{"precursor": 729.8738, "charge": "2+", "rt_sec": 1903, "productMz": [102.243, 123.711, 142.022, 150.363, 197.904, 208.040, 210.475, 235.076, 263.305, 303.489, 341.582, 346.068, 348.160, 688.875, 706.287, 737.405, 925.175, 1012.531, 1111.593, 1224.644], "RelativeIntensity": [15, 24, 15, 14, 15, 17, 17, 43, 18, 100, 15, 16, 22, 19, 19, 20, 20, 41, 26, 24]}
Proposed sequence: SM(+15.99)IVTSSSTSTITK
Certainty: strong, 85%
Monoisotopic mass: 1457.7283 Da
Matched intensity: 30%
Residues the ladder does not order: S1-M2, T5-S7, S8-K14
What each peak is:
* 235.076 = b2
* 1012.531 = y10
* 1111.593 = y11
* 348.160 = b3
* 737.405 = y7

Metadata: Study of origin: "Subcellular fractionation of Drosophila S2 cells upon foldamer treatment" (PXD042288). organism=Drosophila melanogaster. Sample conditions: material: cultured cells; medium: Schneider's Drosophila medium; time: 48 h. Digested with trypsin. Acquisition details: instrument Q Exactive HF, fragmentation HCD.